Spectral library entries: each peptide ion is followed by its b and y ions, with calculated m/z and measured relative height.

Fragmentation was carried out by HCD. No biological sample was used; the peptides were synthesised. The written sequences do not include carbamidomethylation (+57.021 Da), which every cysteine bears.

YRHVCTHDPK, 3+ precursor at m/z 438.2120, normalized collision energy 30
147.11 | 23 = y_1
244.17 | 98 = y_2
320.17 | 5 = b_2
457.23 | 4 = b_3
477.72 | 23 = b_7^2+
535.24 | 100 = b_8^2+
556.30 | 18 = b_4
716.33 | 7 = b_5
817.38 | 18 = b_6

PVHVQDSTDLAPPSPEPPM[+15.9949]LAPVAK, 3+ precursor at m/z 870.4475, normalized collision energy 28
147.11 | 4 = y_1
197.13 | 3 = b_2
218.15 | 3 = y_2
334.19 | 2 = b_3
414.27 | 7 = y_4
433.26 | 2 = b_4
470.27 | 13 = y_9^2+
490.23 | 7 = b_9^2+
546.77 | 2 = b_10^2+
582.29 | 3 = b_11^2+
583.32 | 5 = y_11^2+
626.83 | 2 = y_12^2+
630.81 | 2 = b_12^2+
675.36 | 2 = y_13^2+
676.34 | 3 = b_6
723.89 | 100 = y_14^2+
759.41 | 3 = y_15^2+
864.42 | 4 = b_8
939.53 | 10 = y_9
979.45 | 10 = b_9
1092.53 | 10 = b_10
1163.57 | 48 = b_11
1165.63 | 11 = y_11
1349.71 | 8 = y_13
1446.77 | 4 = y_14

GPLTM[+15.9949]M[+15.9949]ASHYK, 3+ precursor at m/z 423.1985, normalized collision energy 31
147.11 | 58 = y_1
155.08 | 100 = b_2
224.12 | 4 = y_3^2+
267.64 | 3 = y_4^2+
268.17 | 9 = b_3
310.18 | 49 = y_2
369.21 | 6 = b_4
376.67 | 5 = y_6^2+
447.24 | 22 = y_3
450.19 | 24 = y_7^2+
500.71 | 39 = y_8^2+
516.25 | 24 = b_5
534.27 | 51 = y_4
557.26 | 10 = y_9^2+
605.30 | 50 = y_5
734.32 | 5 = b_7
752.34 | 42 = y_6
899.38 | 12 = y_7
1000.42 | 4 = y_8

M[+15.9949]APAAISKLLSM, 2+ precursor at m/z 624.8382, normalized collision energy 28
150.06 | 6 = y_1
219.08 | 38 = b_2
237.09 | 21 = y_2
316.13 | 4 = b_3
350.17 | 2 = y_3
387.17 | 6 = b_4
393.71 | 1 = b_8^2+
450.25 | 4 = b_9^2+
458.21 | 8 = b_5
463.26 | 1 = y_4
506.80 | 5 = b_10^2+
515.80 | 100 = y_10^2+
550.31 | 2 = b_11^2+
551.32 | 1 = y_11^2+
571.29 | 7 = b_6
591.35 | 3 = y_5
658.32 | 1 = b_7
678.39 | 14 = y_6
786.42 | 1 = b_8
791.47 | 8 = y_7
862.51 | 9 = y_8
899.50 | 5 = b_9
933.54 | 4 = y_9
1012.59 | 10 = b_10
1030.60 | 34 = y_10
1099.62 | 1 = b_11
1101.63 | 1 = y_11

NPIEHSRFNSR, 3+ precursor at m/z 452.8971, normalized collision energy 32
175.12 | 4 = y_1
212.10 | 2 = b_2
262.15 | 1 = y_2
325.19 | 2 = b_3
340.19 | 3 = y_5^2+
376.19 | 2 = y_3
383.70 | 16 = y_6^2+
452.23 | 36 = y_7^2+
516.75 | 100 = y_8^2+
523.26 | 4 = y_4
548.27 | 1 = b_9^2+
573.29 | 52 = y_9^2+
621.82 | 18 = y_10^2+

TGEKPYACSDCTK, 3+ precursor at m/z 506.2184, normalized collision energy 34
147.11 | 19 = y_1
159.08 | 40 = b_2
248.16 | 14 = y_2
288.12 | 9 = b_3
305.63 | 3 = y_5^2+
374.19 | 8 = b_7^2+
385.64 | 19 = y_6^2+
408.19 | 37 = y_3
416.21 | 8 = b_4
523.22 | 29 = y_4
551.22 | 39 = y_9^2+
610.25 | 100 = y_5
615.27 | 32 = y_10^2+
676.33 | 26 = b_6
679.79 | 4 = y_11^2+
708.30 | 38 = y_12^2+
747.37 | 30 = b_7
770.28 | 72 = y_6
841.32 | 33 = y_7
1004.38 | 12 = y_8
1101.43 | 78 = y_9

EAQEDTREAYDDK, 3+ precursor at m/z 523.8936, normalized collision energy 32
147.11 | 26 = y_1
189.09 | 3 = y_3^2+
201.09 | 7 = b_2
262.14 | 66 = y_2
329.15 | 2 = b_3
377.17 | 10 = y_3
448.71 | 9 = y_7^2+
499.23 | 81 = y_8^2+
540.23 | 16 = y_4
556.75 | 60 = y_9^2+
611.27 | 9 = y_5
621.27 | 100 = y_10^2+
685.30 | 35 = y_11^2+
720.82 | 14 = y_12^2+
740.31 | 6 = y_6

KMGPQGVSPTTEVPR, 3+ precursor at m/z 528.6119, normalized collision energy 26
175.12 | 19 = y_1
186.12 | 5 = y_3^2+
272.17 | 18 = y_2
300.15 | 5 = b_6^2+
301.17 | 5 = y_5^2+
349.69 | 7 = b_7^2+
371.24 | 32 = y_3
393.20 | 25 = b_8^2+
400.22 | 100 = y_7^2+
441.73 | 7 = b_9^2+
443.74 | 45 = y_8^2+
492.25 | 6 = b_10^2+
500.28 | 62 = y_4
542.28 | 14 = b_5
599.30 | 39 = b_6
601.33 | 84 = y_5
607.30 | 16 = b_12^2+
698.37 | 70 = b_7
702.38 | 52 = y_6
785.40 | 92 = b_8
799.43 | 66 = y_7
886.46 | 30 = y_8
983.50 | 8 = b_10

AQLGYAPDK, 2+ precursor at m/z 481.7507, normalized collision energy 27
147.11 | 3 = y_1
200.10 | 74 = b_2
262.14 | 2 = y_2
297.15 | 1 = y_5^2+
313.19 | 7 = b_3
325.66 | 1 = y_6^2+
359.19 | 37 = y_3
370.21 | 1 = b_4
382.20 | 2 = y_7^2+
430.23 | 13 = y_4
446.23 | 2 = y_8^2+
533.27 | 1 = b_5
593.29 | 6 = y_5
604.31 | 1 = b_6
650.31 | 61 = y_6
763.40 | 100 = y_7
891.46 | 1 = y_8

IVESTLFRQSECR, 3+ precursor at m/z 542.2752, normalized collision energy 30
175.12 | 2 = y_1
213.16 | 9 = b_2
335.15 | 4 = y_2
342.20 | 1 = b_3
418.20 | 1 = y_6^2+
491.73 | 2 = y_7^2+
548.27 | 2 = y_8^2+
598.80 | 3 = y_9^2+
642.31 | 21 = y_10^2+
679.28 | 1 = y_5
706.83 | 100 = y_11^2+
756.37 | 33 = y_12^2+